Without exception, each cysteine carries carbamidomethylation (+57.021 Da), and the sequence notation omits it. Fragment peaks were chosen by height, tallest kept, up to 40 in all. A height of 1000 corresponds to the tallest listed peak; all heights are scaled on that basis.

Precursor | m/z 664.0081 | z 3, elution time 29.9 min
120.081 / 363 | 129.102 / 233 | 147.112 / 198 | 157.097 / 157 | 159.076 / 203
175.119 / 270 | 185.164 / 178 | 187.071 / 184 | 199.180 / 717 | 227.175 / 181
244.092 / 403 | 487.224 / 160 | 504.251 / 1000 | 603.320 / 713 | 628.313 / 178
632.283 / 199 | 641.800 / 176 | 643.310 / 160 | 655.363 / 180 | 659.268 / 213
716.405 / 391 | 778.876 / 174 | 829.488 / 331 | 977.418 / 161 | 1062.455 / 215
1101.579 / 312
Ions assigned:
y1 +R	175.119
y5	504.251
y6 +V	603.320
y7 +L	716.405
y8 +I	829.488
b2 +DA	187.071
b3 +G	244.092
b7	632.283
b11	1062.455
y5-NH3	487.224
a2	159.076
int VG-CO	129.102
int VG	157.097
int IL-CO	199.180
int IL	227.175
Candidates, best first:
  DAGLSTSDISDVILVGGQSR 0.90
Modified residues: none
Theoretical neutral mass: 1989.0015 Da
Precursor error: +0.5 ppm
Explained intensity: 70%
Bond coverage: 9 of 19
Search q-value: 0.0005
Residues whose order the peaks leave open: D1-A2, L4-S7, D8-D11, G16-S19

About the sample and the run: Experimental condition: material: biological traces on historical clothing; extract: SDS-PAGE single band, trypsin digest. Proteolytic enzyme: trypsin. The instrument in this experiment was Orbitrap Astral.